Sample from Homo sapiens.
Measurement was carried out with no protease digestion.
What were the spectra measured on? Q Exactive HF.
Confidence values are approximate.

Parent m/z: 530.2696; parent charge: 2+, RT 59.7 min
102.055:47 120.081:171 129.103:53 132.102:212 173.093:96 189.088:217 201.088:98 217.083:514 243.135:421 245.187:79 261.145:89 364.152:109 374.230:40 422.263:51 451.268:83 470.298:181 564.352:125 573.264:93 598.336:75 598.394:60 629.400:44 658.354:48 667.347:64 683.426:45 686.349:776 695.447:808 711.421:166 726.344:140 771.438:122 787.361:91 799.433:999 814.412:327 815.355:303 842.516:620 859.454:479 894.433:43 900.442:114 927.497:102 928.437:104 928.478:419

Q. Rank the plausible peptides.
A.
1. AEDDDRLII (near certain, 98%)

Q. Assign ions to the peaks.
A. [(132.102, "y1"), (245.187, "y2"), (629.400, "y5"), (859.454, "y7"), (201.088, "b2"), (815.355, "b7"), (928.437, "b8"), (173.093, "a2"), (787.361, "a7"), (900.442, "a8"), (102.055, "immonium E")]
Further peaks fit a co-eluting peptide: SEFPKPQIL [z=2] - b2 217.083, b3 364.152, y4 470.298, y5 598.394, b6 686.349, y6 695.447, b7 814.412, y7 842.516, b8 927.497